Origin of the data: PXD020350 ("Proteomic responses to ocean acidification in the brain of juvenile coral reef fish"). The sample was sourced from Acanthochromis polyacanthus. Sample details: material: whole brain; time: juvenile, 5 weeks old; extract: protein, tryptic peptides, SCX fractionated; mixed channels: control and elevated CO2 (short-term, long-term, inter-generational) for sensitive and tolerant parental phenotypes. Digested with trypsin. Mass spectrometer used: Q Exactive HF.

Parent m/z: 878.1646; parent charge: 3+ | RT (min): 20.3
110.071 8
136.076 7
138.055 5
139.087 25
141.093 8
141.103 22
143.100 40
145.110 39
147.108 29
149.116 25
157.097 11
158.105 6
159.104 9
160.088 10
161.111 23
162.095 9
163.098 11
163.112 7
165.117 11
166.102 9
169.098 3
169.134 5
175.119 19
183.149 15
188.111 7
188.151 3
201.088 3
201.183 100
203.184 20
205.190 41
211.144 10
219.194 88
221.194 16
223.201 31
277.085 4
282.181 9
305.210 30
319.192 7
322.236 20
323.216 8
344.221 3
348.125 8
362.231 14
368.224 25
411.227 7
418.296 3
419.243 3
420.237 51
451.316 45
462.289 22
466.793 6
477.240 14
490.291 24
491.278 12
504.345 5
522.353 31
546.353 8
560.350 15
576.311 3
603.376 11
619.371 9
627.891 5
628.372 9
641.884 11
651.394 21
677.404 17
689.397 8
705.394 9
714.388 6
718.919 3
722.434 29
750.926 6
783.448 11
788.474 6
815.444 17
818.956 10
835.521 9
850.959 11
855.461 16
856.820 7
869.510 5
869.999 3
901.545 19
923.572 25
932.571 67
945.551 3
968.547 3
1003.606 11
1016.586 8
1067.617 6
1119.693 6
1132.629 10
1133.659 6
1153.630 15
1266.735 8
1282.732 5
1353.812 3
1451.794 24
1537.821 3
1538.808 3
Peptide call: [+304.2054]-DAK[+304.2054]PVYAM[+15.9949]EAPLAEAK[+304.2054] - firm, 99%
Mods: an iTRAQ 8-plex tag on the N-terminus, an iTRAQ 8-plex tag on K3, oxidation on M8 and an iTRAQ 8-plex tag on K16
Elemental formula: C97[13C]21H194N27[15N]3O34S
Share of listed intensity explained: 33%
Cleavages seen: 14 of 15
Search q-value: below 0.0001
Protein match: Alanine--tRNA ligase (AARS, A0A3Q1FTP4)
Protein's organism: Acanthochromis polyacanthus
Order taken from the database: P4-V5
What each peak is:
Y immonium 136.076
APL internal 282.181
cleaved tag 305.210
AM[+15.9949]E internal 348.125
b1 420.237
y1 451.316
b3(2+) 462.289
y6(2+) 466.793
b2 491.278
y2-H2O 504.345
y2 522.353
b5(2+) 560.350
b6(2+) 641.884
y3 651.394
b7(2+) 677.404
y4 722.434
b8(2+) 750.926
b9(2+) 815.444
y5 835.521
b10(2+) 850.959
y13(2+) 855.461
b3 923.572
y6 932.571
y7 1003.606
b5 1119.693
y8 1132.629
b7 1353.812